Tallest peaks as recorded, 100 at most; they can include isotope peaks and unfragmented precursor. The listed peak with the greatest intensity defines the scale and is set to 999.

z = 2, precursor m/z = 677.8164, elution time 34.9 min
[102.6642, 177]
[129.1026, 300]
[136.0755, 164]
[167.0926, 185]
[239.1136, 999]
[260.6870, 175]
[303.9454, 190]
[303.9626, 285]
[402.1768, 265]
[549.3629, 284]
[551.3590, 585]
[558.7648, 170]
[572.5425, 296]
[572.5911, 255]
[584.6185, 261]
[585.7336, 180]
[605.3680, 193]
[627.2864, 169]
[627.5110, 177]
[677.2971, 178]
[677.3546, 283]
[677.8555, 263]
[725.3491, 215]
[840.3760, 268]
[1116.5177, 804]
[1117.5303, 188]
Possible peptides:
- THYLDEHHFR | 99%
Modified residues: none
Chemical formula: C61H83N19O17
Monoisotopic mass: 1353.6214 Da
Bond coverage: 5 of 9
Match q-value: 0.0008
Source protein: tRNA pseudouridine synthase Pus10 (Pus10, Q9D3U0)
Protein's organism: Mus musculus
Order not shown by the fragments: E6-R10
Peaks accounted for:
  725.3491 y5
  840.3760 y6
  1116.5177 y8
  558.7648 y8++
  627.2864 y9++
  239.1136 b2
  402.1768 b3
  136.0755 immonium Y
  1117.5303 y8 M+1

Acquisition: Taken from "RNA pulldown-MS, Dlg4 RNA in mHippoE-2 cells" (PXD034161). The specimen is from Mus musculus. The sample: strain: mHippoE-2; material: hippocampal cell line lysate; extract: RNA pulldown, streptavidin-agarose, biotin elution. Protein digestion was performed with trypsin. Note that the instrument was Q Exactive HF.